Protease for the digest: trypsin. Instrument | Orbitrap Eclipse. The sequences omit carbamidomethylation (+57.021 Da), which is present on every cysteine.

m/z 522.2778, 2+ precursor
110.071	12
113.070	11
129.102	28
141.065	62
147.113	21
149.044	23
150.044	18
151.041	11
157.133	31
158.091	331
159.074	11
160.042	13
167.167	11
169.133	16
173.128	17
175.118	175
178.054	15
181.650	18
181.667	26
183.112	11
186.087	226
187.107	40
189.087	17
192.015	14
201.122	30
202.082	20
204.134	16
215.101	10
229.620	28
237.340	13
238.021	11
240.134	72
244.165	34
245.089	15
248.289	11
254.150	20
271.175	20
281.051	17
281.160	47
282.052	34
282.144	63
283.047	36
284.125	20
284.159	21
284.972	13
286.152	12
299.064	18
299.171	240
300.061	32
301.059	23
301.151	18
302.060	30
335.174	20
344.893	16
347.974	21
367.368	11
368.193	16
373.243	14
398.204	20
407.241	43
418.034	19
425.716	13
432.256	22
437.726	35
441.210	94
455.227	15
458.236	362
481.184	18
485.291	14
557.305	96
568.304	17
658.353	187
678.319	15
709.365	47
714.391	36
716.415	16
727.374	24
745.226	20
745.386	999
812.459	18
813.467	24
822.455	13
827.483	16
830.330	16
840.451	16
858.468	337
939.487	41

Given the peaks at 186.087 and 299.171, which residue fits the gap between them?
A gap of 113.084 fits leucine or isoleucine (L/I), residue mass 113.084.

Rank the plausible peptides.
- NAISTVPADR (0.99)

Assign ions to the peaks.
158.09 [a2], 173.13 [internal IS-CO], 175.12 [y1], 183.11 [internal IS-H2O], 186.09 [b2], 189.09 [internal ST], 201.12 [internal IS], 271.18 [a3], 281.16 [b3-H2O], 282.14 [b3-NH3], 284.13 [internal PAD], 299.17 [b3], 368.19 [b4-H2O], 441.21 [y4-NH3], 458.24 [y4], 557.31 [y5], 568.30 [b6-H2O], 658.35 [y6], 727.37 [y7-H2O], 745.39 [y7], 840.45 [y8-H2O], 858.47 [y8]

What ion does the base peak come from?
What appears at m/z 745.386 is y7, namely the last 7 residues (STVPADR), charge 1+.

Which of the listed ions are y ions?
y1, y4, y5, y6, y7 and y8.

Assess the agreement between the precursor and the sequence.
The m/z should be 522.2776 in theory, so the error is +0.3 ppm.